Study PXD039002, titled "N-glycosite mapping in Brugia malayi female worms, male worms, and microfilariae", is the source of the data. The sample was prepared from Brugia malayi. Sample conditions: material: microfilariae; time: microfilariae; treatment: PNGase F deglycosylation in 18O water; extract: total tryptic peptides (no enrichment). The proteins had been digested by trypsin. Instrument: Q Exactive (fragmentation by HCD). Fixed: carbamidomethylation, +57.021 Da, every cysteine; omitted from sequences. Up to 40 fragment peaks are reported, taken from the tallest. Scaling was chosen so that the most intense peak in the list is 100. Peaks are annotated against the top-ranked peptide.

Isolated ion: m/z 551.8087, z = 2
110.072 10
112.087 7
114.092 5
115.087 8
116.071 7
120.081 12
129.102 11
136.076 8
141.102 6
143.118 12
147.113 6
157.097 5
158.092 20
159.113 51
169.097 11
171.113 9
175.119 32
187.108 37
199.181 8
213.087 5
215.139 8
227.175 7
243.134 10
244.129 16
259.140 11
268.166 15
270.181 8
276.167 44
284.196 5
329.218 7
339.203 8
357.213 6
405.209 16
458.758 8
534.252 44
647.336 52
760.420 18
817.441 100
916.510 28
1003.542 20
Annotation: 175.12 y1, 276.17 y2, 405.21 y3, 534.25 y4, 647.34 y5, 760.42 y6, 817.44 y7, 916.51 y8, 458.76 y8++, 1003.54 y9, 187.11 b2, 158.09 y1-NH3, 259.14 y2-NH3, 169.10 b2-H2O, 268.17 b3-H2O, 159.11 a2, 129.10 internal-VG-CO, 143.12 internal-GL-CO, 157.10 internal-VG, 171.11 internal-GL, 199.18 internal-LI-CO, 215.14 internal-IE-CO, 227.18 internal-LI, 243.13 internal-IE, 244.13 internal-SVG, 270.18 internal-VGL, 284.20 internal-GLI, 357.21 internal-SVGL, 112.09 imm. R-NH3
Interpretation: VSVGLIEETR [99%]
Chemical formula: C47H83N13O17
Calculated monoisotopic mass: 1101.6030 Da
Precursor mass error: -0.1 ppm
Cleavages seen: 9 of 9
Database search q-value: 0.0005
Source protein: Glutathione reductase (Bma-gsr-1, A0A0K0J7H1)
Order not shown by the fragments: none